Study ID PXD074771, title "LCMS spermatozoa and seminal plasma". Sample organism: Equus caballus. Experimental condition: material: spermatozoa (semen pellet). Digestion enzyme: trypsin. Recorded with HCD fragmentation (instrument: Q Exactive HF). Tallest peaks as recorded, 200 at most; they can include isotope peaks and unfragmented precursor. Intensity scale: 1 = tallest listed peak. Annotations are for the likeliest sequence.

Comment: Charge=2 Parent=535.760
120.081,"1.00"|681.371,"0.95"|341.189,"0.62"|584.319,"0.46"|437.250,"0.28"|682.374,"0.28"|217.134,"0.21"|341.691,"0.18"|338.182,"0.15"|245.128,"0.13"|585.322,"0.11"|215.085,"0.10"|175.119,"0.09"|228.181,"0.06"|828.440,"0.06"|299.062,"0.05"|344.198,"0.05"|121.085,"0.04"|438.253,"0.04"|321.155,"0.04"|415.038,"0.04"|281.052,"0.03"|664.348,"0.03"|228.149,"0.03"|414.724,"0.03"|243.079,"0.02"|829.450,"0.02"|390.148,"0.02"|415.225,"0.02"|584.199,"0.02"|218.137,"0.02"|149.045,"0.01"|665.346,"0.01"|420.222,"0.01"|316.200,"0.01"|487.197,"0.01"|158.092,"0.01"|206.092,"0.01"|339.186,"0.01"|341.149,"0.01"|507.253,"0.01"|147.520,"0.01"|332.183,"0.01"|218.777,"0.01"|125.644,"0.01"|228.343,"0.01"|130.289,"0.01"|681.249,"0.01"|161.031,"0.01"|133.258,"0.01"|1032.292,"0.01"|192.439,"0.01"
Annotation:
120.081  imm. F
121.085  imm. F iso1
158.092  y_1-17
175.119  y_1
215.085  a_2
217.134  internal FP-28
218.137  internal FP-28 iso1
243.079  b_2
245.128  internal FP
321.155  y_2-17
338.182  y_2
339.186  y_2 iso1
341.189  y_5^2
341.691  y_5^2 iso1
344.198  internal VFP
390.148  b_3
414.724  y_6^2
415.225  y_6^2 iso1
420.222  y_3-17
437.250  y_3
438.253  y_3 iso1
487.197  b_4
584.319  y_4
585.322  y_4 iso1
664.348  y_5-17
665.346  y_5-17 iso1
681.371  y_5
682.374  y_5 iso1
828.440  y_6
829.450  y_6 iso1
Top hit: C[+39.9949]VFPFVYR (medium, 75%); alternatively something else (very low, 25%)